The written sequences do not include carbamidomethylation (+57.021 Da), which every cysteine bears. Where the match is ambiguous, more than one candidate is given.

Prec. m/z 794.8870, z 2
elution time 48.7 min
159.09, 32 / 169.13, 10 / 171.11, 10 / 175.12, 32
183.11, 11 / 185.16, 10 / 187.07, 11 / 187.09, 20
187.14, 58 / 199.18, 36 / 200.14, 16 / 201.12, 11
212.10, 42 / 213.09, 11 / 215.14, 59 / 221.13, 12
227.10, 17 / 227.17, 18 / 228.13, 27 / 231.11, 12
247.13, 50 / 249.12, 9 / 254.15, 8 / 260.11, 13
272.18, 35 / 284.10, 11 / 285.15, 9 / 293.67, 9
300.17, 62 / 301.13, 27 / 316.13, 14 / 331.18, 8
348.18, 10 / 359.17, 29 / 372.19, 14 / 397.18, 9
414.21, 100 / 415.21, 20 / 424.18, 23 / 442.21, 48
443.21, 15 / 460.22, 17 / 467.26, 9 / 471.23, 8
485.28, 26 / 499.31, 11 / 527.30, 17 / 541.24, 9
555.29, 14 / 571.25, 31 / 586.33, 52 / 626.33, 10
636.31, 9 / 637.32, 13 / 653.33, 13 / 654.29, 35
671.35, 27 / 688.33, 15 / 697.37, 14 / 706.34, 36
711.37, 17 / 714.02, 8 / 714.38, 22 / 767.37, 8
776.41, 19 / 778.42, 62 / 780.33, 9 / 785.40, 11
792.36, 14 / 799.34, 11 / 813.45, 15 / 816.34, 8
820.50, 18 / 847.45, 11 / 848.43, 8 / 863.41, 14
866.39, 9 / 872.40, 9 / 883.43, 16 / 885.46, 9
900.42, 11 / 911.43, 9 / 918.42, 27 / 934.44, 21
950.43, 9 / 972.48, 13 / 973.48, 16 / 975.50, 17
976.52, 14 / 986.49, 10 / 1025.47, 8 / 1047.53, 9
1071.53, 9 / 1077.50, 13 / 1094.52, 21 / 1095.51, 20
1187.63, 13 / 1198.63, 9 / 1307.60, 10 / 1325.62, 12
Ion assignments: imm. W = 159.09 | y2 = 247.13 | a2 = 272.18 | int(NLG) = 285.15 | b2 = 300.17 | y3 = 348.18 | int(PNF) = 359.17 | int(NLGS) = 372.19 | b3-NH3 = 397.18 | b3 = 414.21 | int(PDPN) = 424.18 | int(PNFT) = 460.22 | int(WNLG) = 471.23 | a4 = 499.31 | b4 = 527.30 | int(PDPNF) = 571.25 | b6-H2O = 653.33 | b6 = 671.35 | y6-H2O = 688.33 | y6 = 706.34 | b8-NH3 = 866.39 | b8 = 883.43 | y8 = 918.42 | b10-NH3 = 1077.50 | b10 = 1094.52 | b12-NH3 = 1325.62
What it could be:
1. IWNLGSPDPNFTLD	0.99
Modified residues: none; Theoretical neutral mass: 1587.7569 Da; Precursor mass error: +1.6 ppm; Intensity explained: 34%; Bond coverage: 8 of 13; Termini: one end was not made by the enzyme

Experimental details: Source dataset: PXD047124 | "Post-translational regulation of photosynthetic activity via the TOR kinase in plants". The analysed material came from Nicotiana benthamiana. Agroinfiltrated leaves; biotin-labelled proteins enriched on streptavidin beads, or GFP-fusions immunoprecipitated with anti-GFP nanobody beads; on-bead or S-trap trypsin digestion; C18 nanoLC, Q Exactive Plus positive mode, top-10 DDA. Experimental condition: material: leaf; treatment: AZD-8055 (TOR inhibitor); dose: 10 µM. Proteins were subjected to digestion with trypsin. Frag. method: HCD.